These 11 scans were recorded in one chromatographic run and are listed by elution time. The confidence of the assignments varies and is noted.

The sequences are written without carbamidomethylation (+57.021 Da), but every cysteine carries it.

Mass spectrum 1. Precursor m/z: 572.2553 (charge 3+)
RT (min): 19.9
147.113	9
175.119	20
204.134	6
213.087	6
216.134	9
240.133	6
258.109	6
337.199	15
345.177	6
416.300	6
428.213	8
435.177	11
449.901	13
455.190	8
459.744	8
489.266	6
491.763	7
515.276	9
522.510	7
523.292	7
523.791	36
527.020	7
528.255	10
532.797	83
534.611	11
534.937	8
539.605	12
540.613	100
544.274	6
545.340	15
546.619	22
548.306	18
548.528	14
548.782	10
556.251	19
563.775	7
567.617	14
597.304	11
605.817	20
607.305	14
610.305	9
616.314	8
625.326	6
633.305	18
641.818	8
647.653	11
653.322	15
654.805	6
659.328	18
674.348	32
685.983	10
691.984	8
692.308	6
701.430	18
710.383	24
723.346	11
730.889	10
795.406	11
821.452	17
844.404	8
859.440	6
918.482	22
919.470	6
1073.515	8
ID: QTSSS(ph)PEGCGVEIKR, likely / QTS(ph)SSPEGCGVEIKR, unlikely / QTSS(ph)SPEGCGVEIKR, unlikely
The peaks do not settle the modification site.
Protein: DNA repair endonuclease XPF (Ercc4, Q9QZD4)
Precursor neutral mass: 1713.744 Da
Labelled peaks, taking the likeliest candidate: {"175.12": "y1", "416.30": "y3", "545.34": "y4", "701.43": "y6", "918.48": "y8", "459.74": "y8++", "607.31": "y11-H3PO4++", "213.09": "b2-NH3"}

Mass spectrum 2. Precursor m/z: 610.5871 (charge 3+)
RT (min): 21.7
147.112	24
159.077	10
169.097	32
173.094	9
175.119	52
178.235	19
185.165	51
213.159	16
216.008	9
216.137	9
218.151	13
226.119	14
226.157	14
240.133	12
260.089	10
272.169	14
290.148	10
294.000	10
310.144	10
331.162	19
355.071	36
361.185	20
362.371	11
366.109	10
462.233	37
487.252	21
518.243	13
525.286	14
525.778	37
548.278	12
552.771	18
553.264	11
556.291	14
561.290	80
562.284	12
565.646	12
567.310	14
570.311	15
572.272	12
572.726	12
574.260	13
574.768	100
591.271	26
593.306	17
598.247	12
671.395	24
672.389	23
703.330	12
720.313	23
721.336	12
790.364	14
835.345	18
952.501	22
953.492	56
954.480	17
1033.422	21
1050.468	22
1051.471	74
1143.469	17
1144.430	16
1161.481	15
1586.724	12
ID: IVDSGVQT(ph)DDEETADR, probable / IVDS(ph)GVQTDDEETADR, unlikely
The peaks do not settle the modification site.
Protein: Protein piccolo (Pclo, Q9QYX7)
Precursor neutral mass: 1828.739 Da
Labelled peaks, taking the likeliest candidate: {"175.12": "y1", "290.15": "y2", "361.19": "y3", "462.23": "y4", "591.27": "y5", "720.31": "y6", "835.35": "y7", "213.16": "b2", "1033.42": "y9-H3PO4", "1161.48": "y10-H3PO4", "185.17": "a2", "260.09": "int(DSG)"}

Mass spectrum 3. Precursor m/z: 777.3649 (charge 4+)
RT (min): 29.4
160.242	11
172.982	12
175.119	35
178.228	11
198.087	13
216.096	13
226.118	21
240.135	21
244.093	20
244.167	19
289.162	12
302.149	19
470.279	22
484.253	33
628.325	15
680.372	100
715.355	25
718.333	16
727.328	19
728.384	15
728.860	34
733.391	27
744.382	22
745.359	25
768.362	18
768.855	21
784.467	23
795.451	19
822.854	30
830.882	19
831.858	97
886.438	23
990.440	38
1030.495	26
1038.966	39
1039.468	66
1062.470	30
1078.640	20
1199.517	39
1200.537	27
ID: KKENSEVNTPGFLPNHDHSEQYEHNR, probable
Protein: Zinc transporter ZIP10 (Slc39a10, Q6P5F6)
Precursor neutral mass: 3105.430 Da
Labelled peaks: {"175.12": "y1", "289.16": "y2", "718.33": "y5", "1062.47": "y8", "1199.52": "y9", "831.86": "y13++", "990.44": "y16++", "1038.97": "y17++", "822.85": "y13-H2O++", "302.15": "int(PGF)", "1039.47": "y17++ isotope"}

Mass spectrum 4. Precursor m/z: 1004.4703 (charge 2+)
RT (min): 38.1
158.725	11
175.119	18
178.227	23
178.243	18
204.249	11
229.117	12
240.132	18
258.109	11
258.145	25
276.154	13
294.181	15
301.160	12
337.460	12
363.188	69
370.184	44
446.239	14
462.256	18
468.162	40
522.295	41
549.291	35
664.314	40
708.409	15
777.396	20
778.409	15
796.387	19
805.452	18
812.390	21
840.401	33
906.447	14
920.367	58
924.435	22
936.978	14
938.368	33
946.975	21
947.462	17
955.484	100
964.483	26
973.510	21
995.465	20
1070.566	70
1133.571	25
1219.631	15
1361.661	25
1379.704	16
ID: SGRS(ph)PTGNTPPVIDSVSEK, probable
Protein: Adenomatous polyposis coli protein (Apc, Q61315)
Precursor neutral mass: 2006.926 Da
Labelled peaks: {"276.15": "y2", "363.19": "y3", "462.26": "y4", "549.29": "y5", "664.31": "y6", "777.40": "y7", "973.51": "y9", "1070.57": "y10", "301.16": "b3", "468.16": "b4", "938.37": "b9", "258.15": "y2-H2O", "370.18": "b4-H3PO4", "840.40": "b9-H3PO4", "920.37": "b9-H2O", "1133.57": "b12-H3PO4", "1361.66": "b14-H3PO4", "955.48": "p-H3PO4++", "995.47": "p-H2O++", "229.12": "int(ID)", "294.18": "int(PPV)"}

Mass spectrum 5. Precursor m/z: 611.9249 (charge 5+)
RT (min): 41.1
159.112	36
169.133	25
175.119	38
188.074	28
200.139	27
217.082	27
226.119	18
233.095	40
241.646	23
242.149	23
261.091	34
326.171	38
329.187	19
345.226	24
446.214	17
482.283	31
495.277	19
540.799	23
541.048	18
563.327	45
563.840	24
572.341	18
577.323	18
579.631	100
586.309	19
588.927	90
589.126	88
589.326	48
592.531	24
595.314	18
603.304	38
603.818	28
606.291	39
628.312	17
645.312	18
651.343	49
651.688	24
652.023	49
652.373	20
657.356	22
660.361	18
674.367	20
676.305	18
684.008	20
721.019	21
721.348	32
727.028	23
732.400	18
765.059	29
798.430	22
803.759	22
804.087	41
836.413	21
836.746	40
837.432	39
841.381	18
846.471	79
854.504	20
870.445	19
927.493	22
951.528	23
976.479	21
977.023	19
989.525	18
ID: RAHSAQIAKPIRPGHY(ph)PASSPTAVHAVR, possible
Precursor neutral mass: 3054.588 Da
Labelled peaks: {"175.12": "y1", "345.23": "y3", "482.28": "y4", "241.65": "y4++", "628.31": "y17+++", "651.34": "b6", "326.17": "b6++"}

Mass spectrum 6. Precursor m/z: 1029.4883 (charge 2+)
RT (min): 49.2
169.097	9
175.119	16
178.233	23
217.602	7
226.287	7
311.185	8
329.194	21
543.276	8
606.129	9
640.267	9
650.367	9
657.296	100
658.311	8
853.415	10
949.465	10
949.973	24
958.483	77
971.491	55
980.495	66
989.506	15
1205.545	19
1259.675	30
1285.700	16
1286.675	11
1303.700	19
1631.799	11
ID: RAGEQDPVPTPAELTS(ph)PGR, possible / RAGEQDPVPT(ph)PAELTSPGR, unlikely
The peaks do not settle the modification site.
Precursor neutral mass: 2056.962 Da
Labelled peaks, taking the likeliest candidate: {"175.12": "y1", "329.19": "y3", "1205.55": "y11", "657.30": "b6", "853.42": "b8", "311.19": "y3-H2O", "1303.70": "y13-H3PO4", "640.27": "b6-NH3", "1631.80": "b16-H3PO4", "980.50": "p-H3PO4++", "169.10": "int(PA)"}

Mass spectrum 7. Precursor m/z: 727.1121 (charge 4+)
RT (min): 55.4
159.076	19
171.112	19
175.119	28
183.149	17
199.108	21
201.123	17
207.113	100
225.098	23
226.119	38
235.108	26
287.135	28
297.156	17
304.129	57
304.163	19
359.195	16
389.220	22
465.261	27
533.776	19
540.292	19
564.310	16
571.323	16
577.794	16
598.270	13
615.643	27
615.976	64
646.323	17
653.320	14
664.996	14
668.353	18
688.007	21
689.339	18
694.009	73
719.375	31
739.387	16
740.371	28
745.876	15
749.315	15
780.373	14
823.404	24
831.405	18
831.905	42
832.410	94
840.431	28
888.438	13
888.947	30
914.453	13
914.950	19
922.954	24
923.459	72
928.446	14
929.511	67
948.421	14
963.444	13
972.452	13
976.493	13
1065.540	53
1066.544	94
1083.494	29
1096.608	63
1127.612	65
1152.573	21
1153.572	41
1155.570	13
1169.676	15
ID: TGQAGSLSGS(ph)PKPFSPQAPTPIMTKPDK, unlikely / TGQAGSLSGSPKPFS(ph)PQAPTPIMTKPDK, unlikely / TGQAGS(ph)LSGSPKPFSPQAPTPIMTKPDK, unlikely / TGQAGSLS(ph)GSPKPFSPQAPTPIMTKPDK, unlikely
The peaks do not settle the modification site.
Precursor neutral mass: 2904.419 Da
Labelled peaks, taking the likeliest candidate: {"359.20": "y3", "719.38": "y6", "929.51": "y8", "465.26": "y8++", "1127.61": "y10", "564.31": "y10++", "159.08": "b2", "287.14": "b3"}

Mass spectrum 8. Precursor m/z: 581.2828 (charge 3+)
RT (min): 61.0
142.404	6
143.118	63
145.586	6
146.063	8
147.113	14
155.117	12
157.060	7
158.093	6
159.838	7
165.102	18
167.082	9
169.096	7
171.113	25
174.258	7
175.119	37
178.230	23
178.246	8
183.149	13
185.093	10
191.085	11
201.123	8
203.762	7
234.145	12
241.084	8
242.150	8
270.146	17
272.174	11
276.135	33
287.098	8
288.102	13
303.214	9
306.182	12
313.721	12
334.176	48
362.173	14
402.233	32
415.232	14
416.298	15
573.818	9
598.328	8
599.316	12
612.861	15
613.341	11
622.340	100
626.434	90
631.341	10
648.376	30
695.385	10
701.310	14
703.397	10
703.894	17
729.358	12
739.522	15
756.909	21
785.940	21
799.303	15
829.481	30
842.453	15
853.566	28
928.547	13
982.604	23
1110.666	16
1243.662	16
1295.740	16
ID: MS(ph)SIPSMVGEKLPASK, likely / MSS(ph)IPSMVGEKLPASK, unlikely
The peaks do not settle the modification site.
Protein: Protein phosphatase 1 regulatory subunit 29 (Elfn2, Q68FM6)
Precursor neutral mass: 1740.827 Da
Labelled peaks, taking the likeliest candidate: {"147.11": "y1", "234.15": "y2", "402.23": "y4", "829.48": "y8", "928.55": "y9", "573.82": "y11++", "1243.66": "y12", "622.34": "y12++", "613.34": "y12-H2O++", "756.91": "y15-H3PO4++", "288.10": "b3-H3PO4"}
Probably co-isolated: AVFQANQENLPILKR (3+), giving b2 171.11, y1 175.12, y2 303.21, y3 416.30, y5 626.43, y6 739.52, y7 853.57, y8 982.60, y9 1110.67, y11 1295.74

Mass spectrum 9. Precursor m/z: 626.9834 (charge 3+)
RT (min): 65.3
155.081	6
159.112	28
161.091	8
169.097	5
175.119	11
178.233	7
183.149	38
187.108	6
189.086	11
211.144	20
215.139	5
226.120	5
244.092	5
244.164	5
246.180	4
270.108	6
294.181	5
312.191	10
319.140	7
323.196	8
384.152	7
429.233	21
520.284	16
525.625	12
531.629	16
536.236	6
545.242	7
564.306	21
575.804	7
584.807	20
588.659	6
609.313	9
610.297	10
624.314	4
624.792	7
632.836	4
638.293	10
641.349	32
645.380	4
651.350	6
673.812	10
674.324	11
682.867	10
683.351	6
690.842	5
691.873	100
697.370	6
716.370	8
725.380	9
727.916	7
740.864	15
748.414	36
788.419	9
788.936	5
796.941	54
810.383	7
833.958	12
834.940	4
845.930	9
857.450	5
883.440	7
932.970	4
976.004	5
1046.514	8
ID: STPLTLEIS(ph)PDNSLRR, confident
Protein: E3 ubiquitin-protein ligase PDZRN3 (Pdzrn3, Q69ZS0)
Precursor neutral mass: 1877.928 Da
Labelled peaks: {"175.12": "y1", "645.38": "y5", "323.20": "y5++", "857.45": "y7", "429.23": "y7++", "740.86": "y12++", "845.93": "y14++", "189.09": "b2", "520.28": "y9-H3PO4++", "584.81": "y10-H3PO4++", "624.79": "y10-H2O++", "641.35": "y11-H3PO4++", "691.87": "y12-H3PO4++", "748.41": "y13-H3PO4++", "796.94": "y14-H3PO4++", "161.09": "a2", "183.15": "int(PL-CO)", "211.14": "int(PL)", "215.14": "int(LT)", "294.18": "int(TPL-H2O)", "312.19": "int(TPL)", "683.35": "int(PDNSLR)"}

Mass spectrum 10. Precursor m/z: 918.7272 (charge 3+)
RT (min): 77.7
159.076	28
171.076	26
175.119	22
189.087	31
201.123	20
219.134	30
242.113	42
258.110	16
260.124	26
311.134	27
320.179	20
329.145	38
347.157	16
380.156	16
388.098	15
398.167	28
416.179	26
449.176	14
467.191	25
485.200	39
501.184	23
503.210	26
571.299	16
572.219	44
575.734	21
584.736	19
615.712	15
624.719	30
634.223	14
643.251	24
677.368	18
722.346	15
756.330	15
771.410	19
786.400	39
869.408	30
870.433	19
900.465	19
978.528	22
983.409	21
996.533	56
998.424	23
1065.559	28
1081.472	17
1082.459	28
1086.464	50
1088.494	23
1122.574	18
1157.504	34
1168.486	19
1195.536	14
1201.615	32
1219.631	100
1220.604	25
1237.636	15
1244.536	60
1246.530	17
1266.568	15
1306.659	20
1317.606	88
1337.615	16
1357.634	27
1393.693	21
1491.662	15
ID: ES(ph)DRSHSGSSSSLLSAGCFFGDEVR, unlikely / ESDRS(ph)HSGSSSSLLSAGCFFGDEVR, unlikely / ESDRSHS(ph)GSSSSLLSAGCFFGDEVR, unlikely / ESDRSHSGSSSS(ph)LLSAGCFFGDEVR, unlikely
The peaks do not settle the modification site.
Precursor neutral mass: 2753.160 Da
Labelled peaks, taking the likeliest candidate: {"175.12": "y1", "722.35": "y6", "869.41": "y7", "1086.46": "y9", "1157.50": "y10", "1244.54": "y11"}

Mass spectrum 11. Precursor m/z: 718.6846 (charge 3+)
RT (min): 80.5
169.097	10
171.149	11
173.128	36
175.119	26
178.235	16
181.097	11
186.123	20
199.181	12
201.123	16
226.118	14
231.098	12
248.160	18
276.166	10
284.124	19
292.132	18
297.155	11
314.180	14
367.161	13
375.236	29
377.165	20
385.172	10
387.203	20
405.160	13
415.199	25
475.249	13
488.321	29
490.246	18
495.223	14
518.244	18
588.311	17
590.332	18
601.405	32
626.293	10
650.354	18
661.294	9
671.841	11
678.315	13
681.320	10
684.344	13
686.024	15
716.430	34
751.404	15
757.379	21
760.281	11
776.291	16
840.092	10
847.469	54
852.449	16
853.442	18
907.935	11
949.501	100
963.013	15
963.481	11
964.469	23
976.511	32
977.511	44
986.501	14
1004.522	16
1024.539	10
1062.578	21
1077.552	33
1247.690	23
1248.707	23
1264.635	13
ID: MS(ph)GFIYQGKLPTTGMTITK, confident
Protein: Rho guanine nucleotide exchange factor 7 (Arhgef7, Q9ES28)
Precursor neutral mass: 2153.032 Da
Labelled peaks: {"248.16": "y2", "650.35": "y6", "751.40": "y7", "852.45": "y8", "949.50": "y9", "475.25": "y9++", "1062.58": "y10", "1247.69": "y12", "963.01": "y18-H3PO4++", "405.16": "b4-H3PO4", "518.24": "b5-H3PO4", "686.02": "p-H3PO4+++", "314.18": "int(QGK)"}

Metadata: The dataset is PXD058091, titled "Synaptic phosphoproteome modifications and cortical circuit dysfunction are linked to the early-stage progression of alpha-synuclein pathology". The sample material stems from Mus musculus. Experimental condition: strain: C57; material: sensorimotor cortex homogenate; treatment: alpha-synuclein preformed fibrils; time: 3 months post-injection; extract: phosphopeptide enrichment (PolyMAC). Enzyme used for proteolysis: trypsin. Measured on Orbitrap Fusion Lumos (HCD).